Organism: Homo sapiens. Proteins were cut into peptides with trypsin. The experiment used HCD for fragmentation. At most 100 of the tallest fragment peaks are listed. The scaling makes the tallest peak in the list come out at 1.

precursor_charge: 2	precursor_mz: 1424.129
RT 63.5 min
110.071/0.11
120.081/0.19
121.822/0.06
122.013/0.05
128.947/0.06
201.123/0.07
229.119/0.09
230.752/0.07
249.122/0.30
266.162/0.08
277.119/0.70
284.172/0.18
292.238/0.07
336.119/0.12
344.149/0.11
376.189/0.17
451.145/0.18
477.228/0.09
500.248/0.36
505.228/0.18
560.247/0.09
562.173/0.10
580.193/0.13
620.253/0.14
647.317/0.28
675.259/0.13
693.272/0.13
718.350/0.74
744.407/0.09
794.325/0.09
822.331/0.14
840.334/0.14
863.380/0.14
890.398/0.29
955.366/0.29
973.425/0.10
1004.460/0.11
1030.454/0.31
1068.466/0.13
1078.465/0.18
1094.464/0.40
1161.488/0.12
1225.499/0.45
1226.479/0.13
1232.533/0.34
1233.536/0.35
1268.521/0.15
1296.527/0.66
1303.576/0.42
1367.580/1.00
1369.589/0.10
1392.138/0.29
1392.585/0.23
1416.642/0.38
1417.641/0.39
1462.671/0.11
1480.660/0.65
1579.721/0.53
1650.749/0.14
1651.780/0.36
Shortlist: {"FEVEDGYDLEAVLAAMGM[+15.9949]GDAFSEHK": "medium", "FEVEDGYDLEAVLAAM[+15.9949]GMGDAFSEHK": "very low"}
Localization is not certain.
From protein: Serpin B13 (SERPINB13, Q9UIV8)
Taxon: Homo sapiens
Marked peaks under the best match:
mz,ion
284.172,y2
500.248,y4
647.317,y5
718.350,y6
890.398,y8
1094.464,y10
1225.499,y11
1296.527,y12
1579.721,y15
1650.749,y16
1004.460,y19 2+
277.119,b2
376.189,b3
505.228,b4
620.253,b5
840.334,b7
955.366,b8
1068.466,b9
1268.521,b11
1367.580,b12
1480.660,b13
266.162,y2-H2O
1030.454,y10-CH4SO
1232.533,y12-CH4SO
1303.576,y13-CH4SO
822.331,b7-H2O
1462.671,b13-H2O
249.122,a2
201.123,int. EV-CO
229.119,int. EV
336.119,int. DGY
451.145,int. DGYD
110.071,immonium H
120.081,immonium F
1233.536,y12-CH4SO isotope